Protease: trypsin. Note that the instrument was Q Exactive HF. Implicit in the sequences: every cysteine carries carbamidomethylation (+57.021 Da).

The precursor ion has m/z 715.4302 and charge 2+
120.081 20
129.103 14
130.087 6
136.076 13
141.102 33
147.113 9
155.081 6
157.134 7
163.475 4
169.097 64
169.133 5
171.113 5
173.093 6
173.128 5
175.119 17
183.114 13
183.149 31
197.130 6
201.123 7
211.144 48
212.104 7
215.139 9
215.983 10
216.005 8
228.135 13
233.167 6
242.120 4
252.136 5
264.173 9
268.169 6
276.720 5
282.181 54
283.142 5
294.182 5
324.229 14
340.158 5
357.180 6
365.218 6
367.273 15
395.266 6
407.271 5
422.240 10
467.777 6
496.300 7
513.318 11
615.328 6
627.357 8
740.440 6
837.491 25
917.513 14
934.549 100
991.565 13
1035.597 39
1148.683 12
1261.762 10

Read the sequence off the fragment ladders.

The precursor, m/z 715.4302 with charge state 2+, has neutral mass 1428.846 Da.

y series | from C-terminus | start H2O + H+ (19.018):
y1 175.119: +156.101 = R
y 513.318: +338.199 = a gap, left open
y 627.357: +114.039 = N
y 740.440: +113.083 = L/I
y 837.491: +97.051 = P
y 934.549: +97.058 = P
y 1035.597: +101.048 = T
y 1148.683: +113.086 = L/I
y 1261.762: +113.079 = L/I
Delta (MH+ - last y): 168.09 = a gap that could be A + P

We read the b series from the N-terminus, starting from a proton (1.007):
b2 169.097: +168.090 = a gap that could be A + P
b3 282.181: +113.084 = L/I
b4 395.266: +113.085 = L/I

Combined: [gap 168.090]LLTPPLN[gap 338.199]R. These steps give only the mass of each gap. L stands for leucine or isoleucine, which have the same mass.

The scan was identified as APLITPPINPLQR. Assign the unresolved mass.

168.090 Da is AP, whose residues add up to 168.090.
338.199 Da is PLQ, whose residues add up to 338.195.
Calculated mass 1428.845 Da; observed 1428.846 Da.

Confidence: confident
Interpreted peaks:
m/z 141.10: a_2
m/z 169.10: b_2
m/z 175.12: y_1
m/z 183.15: int. PL-CO
m/z 197.13: int. IT-H2O
m/z 211.14: int. PL
m/z 212.10: int. NP
m/z 215.14: int. IT
m/z 228.14: int. IN
m/z 264.17: b_3-H2O
m/z 282.18: b_3
m/z 324.23: int. PLI
m/z 367.27: a_4
m/z 395.27: b_4
m/z 422.24: int. PPIN
m/z 467.78: y_8²⁺
m/z 513.32: y_4
m/z 627.36: y_5
m/z 740.44: y_6
m/z 837.49: y_7
m/z 917.51: y_8-NH3
m/z 934.55: y_8
m/z 1035.60: y_9
m/z 1148.68: y_10
m/z 1261.76: y_11